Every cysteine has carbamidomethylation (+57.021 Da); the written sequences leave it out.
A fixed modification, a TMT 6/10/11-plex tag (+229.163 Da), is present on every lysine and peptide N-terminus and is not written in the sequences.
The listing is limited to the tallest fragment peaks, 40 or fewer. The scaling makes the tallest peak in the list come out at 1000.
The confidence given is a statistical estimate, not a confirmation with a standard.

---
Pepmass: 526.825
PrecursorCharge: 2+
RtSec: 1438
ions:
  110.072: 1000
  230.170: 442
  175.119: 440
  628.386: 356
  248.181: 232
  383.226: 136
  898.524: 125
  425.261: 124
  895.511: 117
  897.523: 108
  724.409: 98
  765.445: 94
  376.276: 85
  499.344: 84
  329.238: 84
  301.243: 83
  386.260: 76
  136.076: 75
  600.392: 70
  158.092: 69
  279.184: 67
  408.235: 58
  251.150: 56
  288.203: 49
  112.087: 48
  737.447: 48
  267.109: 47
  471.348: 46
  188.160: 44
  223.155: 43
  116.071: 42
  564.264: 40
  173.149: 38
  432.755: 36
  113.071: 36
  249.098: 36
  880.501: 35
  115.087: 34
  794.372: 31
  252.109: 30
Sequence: VGLEHLR
Assignment confidence: 99%
Other contenders: nothing close
Formula: C44[13C]4H82N13[15N]O12 | Calculated mass: 1051.6341 Da | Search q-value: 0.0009 | From protein: Collagen alpha-3(VI) chain (COL6A3, P12111)
Explained peaks:
110.072,immonium H
230.170,cleaved tag
175.119,y(1)
628.386,b(4)
383.226,b(5)++
425.261,y(3)
724.409,y(6)
765.445,b(5)
499.344,b(3)
329.238,b(1)
301.243,a(1)
386.260,b(2)
600.392,a(4)
158.092,y(1)-NH3
408.235,y(3)-NH3
251.150,int. HL
288.203,y(2)
112.087,immonium R-NH3
737.447,a(5)
267.109,int. EH
471.348,a(3)
223.155,int. HL-CO
249.098,int. EH-H2O

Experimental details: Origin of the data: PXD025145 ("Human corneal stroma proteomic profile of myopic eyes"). Organism: Homo sapiens. The digestion used trypsin. Instrument: Q Exactive; fragmentation: HCD.